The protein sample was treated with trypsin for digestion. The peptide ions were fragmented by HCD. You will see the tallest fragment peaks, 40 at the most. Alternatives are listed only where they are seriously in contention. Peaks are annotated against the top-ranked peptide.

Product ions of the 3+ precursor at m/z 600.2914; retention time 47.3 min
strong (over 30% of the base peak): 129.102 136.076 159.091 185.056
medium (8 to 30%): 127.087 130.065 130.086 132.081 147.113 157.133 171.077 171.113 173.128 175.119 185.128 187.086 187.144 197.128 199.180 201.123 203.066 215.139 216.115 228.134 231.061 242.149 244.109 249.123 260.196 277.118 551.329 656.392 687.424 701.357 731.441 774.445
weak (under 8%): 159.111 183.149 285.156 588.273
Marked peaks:
* 147.11 = y1
* 260.20 = y2
* 774.45 = y6
* 231.06 = b2
* 129.10 = y1-18
* 130.09 = y1-17
* 203.07 = a2
* 136.08 = immonium Y
* 159.09 = immonium W
Leading candidate: DDYGWTSTVTNK[Carbamyl]QLK, 0.35; else another sequence or form, 0.65
Precursor neutral mass: 1797.852 Da